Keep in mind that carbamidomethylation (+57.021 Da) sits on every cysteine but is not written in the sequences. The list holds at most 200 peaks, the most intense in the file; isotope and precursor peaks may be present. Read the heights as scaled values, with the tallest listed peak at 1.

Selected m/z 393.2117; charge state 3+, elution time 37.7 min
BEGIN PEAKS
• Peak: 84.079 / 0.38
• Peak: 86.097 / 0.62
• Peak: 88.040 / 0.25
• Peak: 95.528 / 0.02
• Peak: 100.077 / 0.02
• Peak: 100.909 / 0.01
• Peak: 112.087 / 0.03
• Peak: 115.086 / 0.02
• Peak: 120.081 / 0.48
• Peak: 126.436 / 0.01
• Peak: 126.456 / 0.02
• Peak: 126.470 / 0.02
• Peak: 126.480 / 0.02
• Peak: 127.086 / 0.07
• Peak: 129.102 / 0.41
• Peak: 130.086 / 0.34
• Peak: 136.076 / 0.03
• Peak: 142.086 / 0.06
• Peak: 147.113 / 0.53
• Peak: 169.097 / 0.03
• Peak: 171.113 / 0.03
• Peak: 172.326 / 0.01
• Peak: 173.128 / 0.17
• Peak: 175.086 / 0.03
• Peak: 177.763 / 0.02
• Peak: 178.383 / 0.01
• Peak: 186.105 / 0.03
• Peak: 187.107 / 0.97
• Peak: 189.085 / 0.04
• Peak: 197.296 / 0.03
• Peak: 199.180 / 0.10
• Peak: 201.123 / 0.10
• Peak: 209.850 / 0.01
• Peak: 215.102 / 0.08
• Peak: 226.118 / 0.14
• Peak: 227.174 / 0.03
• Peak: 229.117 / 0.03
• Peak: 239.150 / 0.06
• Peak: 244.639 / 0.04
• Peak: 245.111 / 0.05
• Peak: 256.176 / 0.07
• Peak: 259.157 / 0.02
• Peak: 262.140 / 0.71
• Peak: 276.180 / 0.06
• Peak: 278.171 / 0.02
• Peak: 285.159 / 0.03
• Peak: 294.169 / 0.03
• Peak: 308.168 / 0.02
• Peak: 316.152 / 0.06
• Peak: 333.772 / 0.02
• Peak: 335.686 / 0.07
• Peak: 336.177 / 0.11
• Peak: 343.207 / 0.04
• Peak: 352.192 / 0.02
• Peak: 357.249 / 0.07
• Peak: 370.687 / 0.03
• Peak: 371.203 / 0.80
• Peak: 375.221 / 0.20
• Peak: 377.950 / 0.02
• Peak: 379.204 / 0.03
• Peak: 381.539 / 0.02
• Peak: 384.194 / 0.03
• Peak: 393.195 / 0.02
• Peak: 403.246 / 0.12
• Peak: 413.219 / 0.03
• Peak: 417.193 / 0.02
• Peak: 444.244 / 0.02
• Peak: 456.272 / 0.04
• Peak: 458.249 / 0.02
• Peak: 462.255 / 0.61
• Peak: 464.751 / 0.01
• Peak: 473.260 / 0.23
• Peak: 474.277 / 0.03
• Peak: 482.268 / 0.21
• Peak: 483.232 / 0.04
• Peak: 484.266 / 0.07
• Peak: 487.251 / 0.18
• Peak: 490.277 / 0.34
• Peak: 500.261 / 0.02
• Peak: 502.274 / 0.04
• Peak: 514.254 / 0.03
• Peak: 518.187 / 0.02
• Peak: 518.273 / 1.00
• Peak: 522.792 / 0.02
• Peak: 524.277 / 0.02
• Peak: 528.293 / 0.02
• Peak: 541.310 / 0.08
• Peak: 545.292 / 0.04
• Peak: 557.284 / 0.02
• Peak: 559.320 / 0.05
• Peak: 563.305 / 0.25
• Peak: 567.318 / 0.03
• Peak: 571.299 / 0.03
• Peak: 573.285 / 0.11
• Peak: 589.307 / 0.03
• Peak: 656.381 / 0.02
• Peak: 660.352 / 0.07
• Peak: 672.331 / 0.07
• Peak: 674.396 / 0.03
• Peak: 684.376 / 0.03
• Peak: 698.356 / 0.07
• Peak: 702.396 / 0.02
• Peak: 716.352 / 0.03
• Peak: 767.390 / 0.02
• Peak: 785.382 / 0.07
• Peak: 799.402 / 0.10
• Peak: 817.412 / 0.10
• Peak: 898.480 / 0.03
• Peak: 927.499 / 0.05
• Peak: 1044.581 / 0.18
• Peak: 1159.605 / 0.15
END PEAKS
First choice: DVRFPTSLDK
Match probability: 99%
Mods: none; Error: -0.5 ppm; Share of listed intensity explained: 74%; Bond coverage: 8 of 9; Species: Sordaria macrospora; Precursor neutral mass: 1176.613 Da; Order not fixed by the main ion series: D1-V2
Annotation:
m/z 147.113: y1 +K
m/z 262.140: y2 +D
m/z 375.221: y3 +L
m/z 462.255: y4 +S
m/z 563.305: y5 +T
m/z 660.352: y6 +P
m/z 482.268: y8^2+ +RF
m/z 215.102: b2 +DV
m/z 371.203: b3 +R
m/z 186.105: b3^2+
m/z 518.273: b4 +F
m/z 308.168: b5^2+ +P
m/z 129.102: y1-18
m/z 130.086: y1-17
m/z 245.111: y2-17
m/z 444.244: y4-18
m/z 545.292: y5-18
m/z 473.260: y8-18^2+
m/z 1044.581: y9-18
m/z 522.792: y9-18^2+
m/z 500.261: b4-18
m/z 698.356: b6-18
m/z 785.382: b7-18
m/z 898.480: b8-18
m/z 88.040: a1
m/z 187.107: a2
m/z 343.207: a3
m/z 490.277: a4
m/z 173.128: int SL-28
m/z 189.085: int TS
m/z 201.123: int SL
m/z 229.117: int LD
m/z 256.176: int VR
m/z 316.152: int SLD
m/z 403.246: int VRF
m/z 502.274: int RFPT
m/z 86.097: Imm-L/I
m/z 112.087: Imm-R-17
m/z 120.081: Imm-F

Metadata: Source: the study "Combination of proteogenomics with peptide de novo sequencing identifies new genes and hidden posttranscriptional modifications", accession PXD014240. Sample source (organism): Sordaria macrospora. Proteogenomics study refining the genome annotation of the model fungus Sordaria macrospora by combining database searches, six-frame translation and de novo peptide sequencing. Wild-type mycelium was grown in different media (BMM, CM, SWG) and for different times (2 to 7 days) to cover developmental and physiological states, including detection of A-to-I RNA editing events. Sample conditions: strain: R19027 (wild type); genotype: wild type; genome: PRJNA391581; material: mycelium; time: 7 days; medium: BMM liquid medium; method: trypsin digestion, pH 8. The peptides result from digestion with trypsin.